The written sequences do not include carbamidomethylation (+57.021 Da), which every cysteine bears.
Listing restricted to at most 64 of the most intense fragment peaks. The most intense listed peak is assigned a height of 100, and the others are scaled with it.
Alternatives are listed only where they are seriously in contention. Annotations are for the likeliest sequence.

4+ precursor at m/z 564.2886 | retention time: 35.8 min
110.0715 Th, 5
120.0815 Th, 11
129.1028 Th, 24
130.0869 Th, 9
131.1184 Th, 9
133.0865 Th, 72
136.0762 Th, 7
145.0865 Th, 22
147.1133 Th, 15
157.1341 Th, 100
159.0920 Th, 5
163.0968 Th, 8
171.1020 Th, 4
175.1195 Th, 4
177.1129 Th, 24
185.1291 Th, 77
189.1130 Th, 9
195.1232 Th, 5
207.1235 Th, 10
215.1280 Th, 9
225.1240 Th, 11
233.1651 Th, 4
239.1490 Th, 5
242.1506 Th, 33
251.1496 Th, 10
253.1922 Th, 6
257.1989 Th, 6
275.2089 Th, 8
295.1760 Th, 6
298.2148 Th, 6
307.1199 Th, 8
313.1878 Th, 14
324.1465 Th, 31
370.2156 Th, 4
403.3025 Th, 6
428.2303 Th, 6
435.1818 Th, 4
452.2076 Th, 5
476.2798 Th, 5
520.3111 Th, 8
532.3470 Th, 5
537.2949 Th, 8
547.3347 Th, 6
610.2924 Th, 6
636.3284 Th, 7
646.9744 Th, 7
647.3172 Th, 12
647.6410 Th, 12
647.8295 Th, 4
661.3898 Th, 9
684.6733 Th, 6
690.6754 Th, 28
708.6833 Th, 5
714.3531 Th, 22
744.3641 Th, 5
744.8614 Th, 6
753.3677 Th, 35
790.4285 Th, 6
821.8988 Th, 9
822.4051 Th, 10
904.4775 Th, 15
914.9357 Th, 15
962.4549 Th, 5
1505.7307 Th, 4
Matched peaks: 147.1133 -> y1; 275.2089 -> y2; 403.3025 -> y3; 532.3470 -> y4; 661.3898 -> y5; 790.4285 -> y6; 904.4775 -> y7; 1505.7307 -> y12; 753.3677 -> y12^2; 821.8988 -> y13^2; 914.9357 -> y14^2; 610.2924 -> y14^3; 690.6754 -> y16^3; 714.3531 -> y17^3; 185.1291 -> b2; 298.2148 -> b3; 129.1028 -> y1-H2O; 130.0869 -> y1-NH3; 257.1989 -> y2-H2O; 744.3641 -> y12-H2O^2; 744.8614 -> y12-NH3^2; 157.1341 -> a2; 242.1506 -> LQ internal; 313.1878 -> ALQ internal; 324.1465 -> WH internal; 428.2303 -> LQW internal; 452.2076 -> QWH internal; 110.0715 -> H immonium; 120.0815 -> F immonium; 159.0920 -> W immonium; 822.4051 -> y13^2 M+1
Ranking:
* LALQWHPDNFQNEEEKKK 99%
Calculated monoisotopic mass: 2253.1178 Da
Mass error: +3.3 ppm
Explained intensity: 62%
Bond coverage: 13 of 17
Protein: DnaJ homolog subfamily C member 3 (DNAJC3, Q13217)
Position in protein: 417-434
Organism: Homo sapiens
Neutral mass: 2253.125 Da

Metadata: The sample is from Homo sapiens. The proteins were cleaved with trypsin. Method used for fragmentation: HCD.